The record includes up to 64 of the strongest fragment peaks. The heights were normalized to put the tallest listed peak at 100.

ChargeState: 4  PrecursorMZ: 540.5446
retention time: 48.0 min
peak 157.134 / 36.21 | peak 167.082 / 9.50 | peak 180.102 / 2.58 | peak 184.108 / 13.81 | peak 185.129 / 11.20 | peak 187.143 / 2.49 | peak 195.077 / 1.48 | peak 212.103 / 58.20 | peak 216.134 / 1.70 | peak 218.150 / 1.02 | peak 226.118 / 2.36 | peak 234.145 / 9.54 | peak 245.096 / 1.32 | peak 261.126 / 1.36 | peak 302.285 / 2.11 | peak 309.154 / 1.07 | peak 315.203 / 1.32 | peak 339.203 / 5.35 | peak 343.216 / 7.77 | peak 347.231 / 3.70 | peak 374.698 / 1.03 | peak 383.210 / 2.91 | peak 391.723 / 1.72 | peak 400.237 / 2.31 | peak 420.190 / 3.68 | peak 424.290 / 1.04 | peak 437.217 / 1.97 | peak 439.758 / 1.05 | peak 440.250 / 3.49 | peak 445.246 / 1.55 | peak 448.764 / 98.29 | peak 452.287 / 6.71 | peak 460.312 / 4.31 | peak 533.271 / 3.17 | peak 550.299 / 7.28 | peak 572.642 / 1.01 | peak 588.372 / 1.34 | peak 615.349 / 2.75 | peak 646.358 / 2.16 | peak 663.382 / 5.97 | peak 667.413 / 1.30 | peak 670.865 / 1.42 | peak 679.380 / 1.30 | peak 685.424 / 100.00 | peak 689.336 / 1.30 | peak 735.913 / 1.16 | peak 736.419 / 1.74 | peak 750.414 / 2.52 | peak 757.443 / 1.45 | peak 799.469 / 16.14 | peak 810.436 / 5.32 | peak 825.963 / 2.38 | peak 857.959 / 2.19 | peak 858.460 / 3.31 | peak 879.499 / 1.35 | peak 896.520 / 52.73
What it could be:
* IALM(+15.99)PM(+15.99)LQAEEDRKAVLAK - 0.90
Calculated monoisotopic mass: 2158.1490 Da | Share of listed intensity explained: 13% | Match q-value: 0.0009 | Organism: Ectocarpus siliculosus | Residues whose order the peaks leave open: I1-A2, L3-M4, P5-M6, A9-L17, A18-K19
Fragment assignments: 218.150 y2 +AK, 615.349 y11++, 679.380 y12++ +Q, 735.913 y13++ +L, 857.959 y15++ +PM(+15.99), 185.129 b2 +IA, 445.246 b4 +LM(+15.99), 689.336 b6 +PM(+15.99), 670.865 y12-NH3++, 825.963 y15-CH4SO++, 157.134 a2, 736.419 y13++ isotope, 858.460 y15++ isotope
Further peaks fit a co-eluting peptide: AIPNPQLISK (2+, m/z 540.82): 234.145 y2, 347.231 y3, 460.312 y4, 588.372 y5, 685.424 y6, 799.469 y7, 896.520 y8

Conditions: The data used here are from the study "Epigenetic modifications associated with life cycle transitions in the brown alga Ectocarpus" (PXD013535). Sample: Ectocarpus siliculosus. Cleavage enzyme: trypsin. Instrument = Q Exactive HF-X; fragmentation = HCD.